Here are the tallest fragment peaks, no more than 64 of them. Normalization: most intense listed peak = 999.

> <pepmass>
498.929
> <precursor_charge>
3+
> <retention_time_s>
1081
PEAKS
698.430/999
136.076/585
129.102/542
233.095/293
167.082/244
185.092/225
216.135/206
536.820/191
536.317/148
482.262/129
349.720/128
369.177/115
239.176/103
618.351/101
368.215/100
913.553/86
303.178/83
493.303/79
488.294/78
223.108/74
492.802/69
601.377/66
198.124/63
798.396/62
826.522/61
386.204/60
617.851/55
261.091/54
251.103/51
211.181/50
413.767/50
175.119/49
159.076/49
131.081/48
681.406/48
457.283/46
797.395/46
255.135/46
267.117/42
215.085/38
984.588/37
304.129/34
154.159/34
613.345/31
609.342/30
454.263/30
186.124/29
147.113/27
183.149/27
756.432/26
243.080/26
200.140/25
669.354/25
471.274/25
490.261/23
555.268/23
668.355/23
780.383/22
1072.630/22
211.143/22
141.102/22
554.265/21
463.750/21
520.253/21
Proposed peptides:
1. EMYSASKPLK[Carbamidomethyl]GAR 75%
2. anything else 25%
Neutral mass: 1493.765 Da
Ion assignments: {"131.081": "internal SA-CO", "136.076": "imm(Y)", "159.076": "internal SA", "175.119": "y1", "183.149": "internal PL-CO", "198.124": "internal SK-H2O", "211.143": "internal PL", "216.135": "internal SK", "223.108": "internal YS-CO", "233.095": "a2", "243.080": "b2-H2O", "251.103": "internal YS", "261.091": "b2", "303.178": "y3", "349.720": "y6++", "413.767": "y7++", "457.283": "y8++", "471.274": "y4-NH3", "488.294": "y4", "492.802": "y9++", "493.303": "y9++ iso1", "536.317": "y10++", "536.820": "y10++ iso1", "601.377": "y5", "609.342": "y11-NH3++", "617.851": "y11++", "681.406": "y6-NH3", "698.430": "y6", "826.522": "y7", "913.553": "y8", "984.588": "y9"}

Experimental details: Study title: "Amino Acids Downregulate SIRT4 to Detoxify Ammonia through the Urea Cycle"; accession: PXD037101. The sample was sourced from Mus musculus. Protease for the digest: trypsin. Instrument: Orbitrap Fusion Lumos; fragmentation: HCD.